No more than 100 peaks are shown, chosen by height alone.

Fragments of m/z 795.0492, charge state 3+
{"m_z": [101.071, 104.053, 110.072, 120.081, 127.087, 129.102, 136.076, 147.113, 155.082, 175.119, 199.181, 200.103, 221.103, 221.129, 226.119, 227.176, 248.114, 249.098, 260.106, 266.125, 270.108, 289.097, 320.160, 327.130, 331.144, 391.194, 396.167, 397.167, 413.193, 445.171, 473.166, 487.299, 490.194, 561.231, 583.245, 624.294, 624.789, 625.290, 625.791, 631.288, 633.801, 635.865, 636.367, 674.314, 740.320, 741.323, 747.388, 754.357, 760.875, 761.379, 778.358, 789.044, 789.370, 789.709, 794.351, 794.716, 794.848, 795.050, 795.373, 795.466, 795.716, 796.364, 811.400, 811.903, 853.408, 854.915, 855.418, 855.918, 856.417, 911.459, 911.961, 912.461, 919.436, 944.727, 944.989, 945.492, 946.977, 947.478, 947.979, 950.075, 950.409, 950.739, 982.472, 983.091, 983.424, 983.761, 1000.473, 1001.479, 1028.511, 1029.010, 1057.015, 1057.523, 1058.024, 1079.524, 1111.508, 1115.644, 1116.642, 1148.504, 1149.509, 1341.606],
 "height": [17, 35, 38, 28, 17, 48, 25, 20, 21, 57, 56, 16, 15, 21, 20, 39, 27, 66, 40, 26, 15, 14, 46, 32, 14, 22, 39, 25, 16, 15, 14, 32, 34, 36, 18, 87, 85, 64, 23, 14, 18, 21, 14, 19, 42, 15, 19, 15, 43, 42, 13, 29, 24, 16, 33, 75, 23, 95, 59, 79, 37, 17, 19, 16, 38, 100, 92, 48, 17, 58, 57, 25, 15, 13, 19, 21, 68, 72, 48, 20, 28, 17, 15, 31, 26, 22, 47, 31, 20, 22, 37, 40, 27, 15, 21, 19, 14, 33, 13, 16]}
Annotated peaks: 175.119 [y1 +R] | 487.299 [y5] | 760.875 [y14^2] | 811.400 [y15^2 +T] | 854.915 [y16^2 +S] | 911.459 [y17^2 +I] | 946.977 [y18^2 +A] | 1028.511 [y19^2 +Y] | 1057.015 [y20^2 +G] | 789.044 [precursor-18^3] | 795.050 [precursor^3] | 101.071 [imm. Q] | 136.076 [imm. Y] | 761.379 [y14^2 iso1] | 811.903 [y15^2 iso1] | 855.418 [y16^2 iso1] | 855.918 [y16^2 iso2] | 856.417 [y16^2 iso3] | 911.961 [y17^2 iso1] | 912.461 [y17^2 iso2] | 947.478 [y18^2 iso1] | 947.979 [y18^2 iso2] | 1029.010 [y19^2 iso1] | 1057.523 [y20^2 iso1] | 1058.024 [y20^2 iso2]
First choice: (ac)-NNGYAISTPTSEQYRGDGIAAR (99%)
Elemental formula: C100H155N31O37 | Calculated mass: 2382.1200 Da | Precursor error: +2.4 ppm | Explained intensity: 34% | Cleavages seen: 9 of 21 | Organism: Homo sapiens | Order not shown by the fragments: N1-N2, P9-D17, G18-A21

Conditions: The sample derives from Homo sapiens. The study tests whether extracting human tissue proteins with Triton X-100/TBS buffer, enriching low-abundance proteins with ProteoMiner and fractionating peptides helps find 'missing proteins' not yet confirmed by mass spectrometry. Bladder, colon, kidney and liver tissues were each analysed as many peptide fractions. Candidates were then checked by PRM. Recorded for this sample: material: bladder tissue; method: LC-MS/MS, Q Exactive HF. Protease used: trypsin. The spectra were recorded with HCD fragmentation.